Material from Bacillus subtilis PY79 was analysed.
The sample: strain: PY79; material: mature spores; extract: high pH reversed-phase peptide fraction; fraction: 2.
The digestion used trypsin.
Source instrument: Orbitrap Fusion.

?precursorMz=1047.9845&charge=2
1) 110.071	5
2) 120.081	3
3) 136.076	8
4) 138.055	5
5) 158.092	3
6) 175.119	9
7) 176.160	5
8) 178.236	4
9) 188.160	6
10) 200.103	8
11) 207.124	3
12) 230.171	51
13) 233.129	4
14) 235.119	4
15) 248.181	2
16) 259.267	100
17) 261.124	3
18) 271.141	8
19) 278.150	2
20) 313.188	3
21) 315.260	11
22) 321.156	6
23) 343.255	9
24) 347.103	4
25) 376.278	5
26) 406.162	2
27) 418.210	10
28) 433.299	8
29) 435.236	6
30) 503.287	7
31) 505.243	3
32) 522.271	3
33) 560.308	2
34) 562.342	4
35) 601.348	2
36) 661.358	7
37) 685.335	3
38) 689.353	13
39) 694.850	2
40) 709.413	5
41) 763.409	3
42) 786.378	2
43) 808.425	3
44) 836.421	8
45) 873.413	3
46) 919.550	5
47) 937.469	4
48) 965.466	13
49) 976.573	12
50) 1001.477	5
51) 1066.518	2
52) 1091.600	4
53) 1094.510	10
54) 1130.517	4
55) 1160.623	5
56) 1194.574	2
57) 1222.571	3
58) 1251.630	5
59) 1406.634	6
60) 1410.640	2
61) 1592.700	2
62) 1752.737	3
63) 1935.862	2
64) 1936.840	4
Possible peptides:
  (+229.16)-LC(+57.02)GEFEEQSTYSPYR [50%]
  (+229.16)-IC(+57.02)GEFEEQSTYSPYR [50%]
Precursor neutral mass: 2093.954 Da
Peak annotations (top candidate): 120.081 is immonium F; 136.076 is immonium Y; 158.092 is y1-NH3; 175.119 is y1; 230.171 is cleaved tag; 315.260 is a1; 321.156 is y2-NH3; 343.255 is b1; 347.103 is internal C(+57.02)GE; 406.162 is internal EFE; 418.210 is y3-NH3; 435.236 is y3; 503.287 is b2; 505.243 is y4-NH3; 522.271 is y4; 560.308 is b3; 661.358 is a4; 685.335 is y5; 689.353 is b4; 786.378 is y6; 808.425 is a5; 836.421 is b5; 873.413 is y7; 937.469 is a6; 965.466 is b6; 1001.477 is y8; 1066.518 is a7; 1094.510 is b7; 1130.517 is y9; 1194.574 is a8; 1222.571 is b8; 1406.634 is y11; 1410.640 is b10; 1592.700 is y13; 1752.737 is y14